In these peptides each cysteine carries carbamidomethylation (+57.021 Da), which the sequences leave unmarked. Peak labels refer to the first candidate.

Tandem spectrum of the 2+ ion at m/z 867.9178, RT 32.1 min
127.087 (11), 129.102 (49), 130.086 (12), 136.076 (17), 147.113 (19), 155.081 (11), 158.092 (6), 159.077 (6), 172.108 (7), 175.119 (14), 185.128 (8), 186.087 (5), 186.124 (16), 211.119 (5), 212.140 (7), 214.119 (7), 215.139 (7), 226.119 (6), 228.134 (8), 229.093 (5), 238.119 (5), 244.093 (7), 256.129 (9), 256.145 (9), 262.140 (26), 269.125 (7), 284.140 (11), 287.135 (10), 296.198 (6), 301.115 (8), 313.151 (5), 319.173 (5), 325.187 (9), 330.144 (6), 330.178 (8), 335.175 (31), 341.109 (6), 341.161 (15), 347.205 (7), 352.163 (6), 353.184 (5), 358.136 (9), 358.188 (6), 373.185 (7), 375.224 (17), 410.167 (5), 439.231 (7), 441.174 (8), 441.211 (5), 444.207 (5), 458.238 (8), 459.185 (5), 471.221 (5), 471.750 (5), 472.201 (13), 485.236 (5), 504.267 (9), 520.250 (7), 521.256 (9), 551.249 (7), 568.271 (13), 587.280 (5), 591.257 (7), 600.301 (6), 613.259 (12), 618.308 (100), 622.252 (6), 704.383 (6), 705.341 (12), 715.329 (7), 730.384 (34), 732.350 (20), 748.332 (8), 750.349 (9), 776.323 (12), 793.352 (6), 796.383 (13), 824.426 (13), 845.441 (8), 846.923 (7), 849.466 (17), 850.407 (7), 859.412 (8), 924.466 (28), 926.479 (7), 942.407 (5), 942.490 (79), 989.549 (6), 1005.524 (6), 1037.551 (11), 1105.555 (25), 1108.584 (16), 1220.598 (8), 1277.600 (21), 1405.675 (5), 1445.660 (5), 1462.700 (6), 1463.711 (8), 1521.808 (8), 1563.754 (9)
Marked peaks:
| m/z | ion |
|---|---|
| 147.113 | y1 |
| 262.140 | y2 |
| 375.224 | y3 |
| 504.267 | y4 |
| 618.308 | y5 |
| 732.350 | y6 |
| 845.441 | y7 |
| 942.490 | y8 |
| 471.750 | y8(2+) |
| 1105.555 | y9 |
| 1220.598 | y10 |
| 1277.600 | y11 |
| 1405.675 | y12 |
| 1462.700 | y13 |
| 1563.754 | y14 |
| 172.108 | b1 |
| 330.178 | b3 |
| 458.238 | b4 |
| 793.352 | b7 |
| 129.102 | y1-18 |
| 130.086 | y1-17 |
| 600.301 | y5-18 |
| 715.329 | y6-17 |
| 924.466 | y8-18 |
| 1445.660 | y13-17 |
| 256.129 | b2-17 |
| 313.151 | b3-17 |
| 441.211 | b4-17 |
| 613.259 | b6-17 |
| 776.323 | b7-17 |
| 859.412 | prec-17(2+) |
| 158.092 | int GQ-28 |
| 159.077 | int TG |
| 186.087 | int GQ |
| 228.134 | int LN |
| 229.093 | int NN |
| 244.093 | int NE |
| 269.125 | int TGQ-18 |
| 287.135 | int TGQ |
| 301.115 | int QGD |
| 325.187 | int PLN |
| 358.136 | int NNE |
| 439.231 | int PLNN |
| 471.221 | int LNNE |
| 472.201 | int NELD |
| 568.271 | int PLNNE |
| 136.076 | imm Y |
| 1463.711 | y13 iso1 |
Proposed sequence: [Carbamyl]-KTGQGDYPLNNELDK, 0.99
Modified residues: carbamylation on the N-terminus; Molecular formula: C73H115N21O28; Intensity explained: 59%; Taxon: Homo sapiens; Measured neutral mass: 1733.821 Da; Residues whose order the peaks leave open: none

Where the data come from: The sample originates from Homo sapiens. Conditions of this sample: clinical group: histologically normal; time: adult; material: monocytes; extract: basic reversed-phase peptide fractionation; method: basic reversed-phase fractionation, LTQ Orbitrap Elite; fraction: 14. Digestion: trypsin. Fragmented by HCD.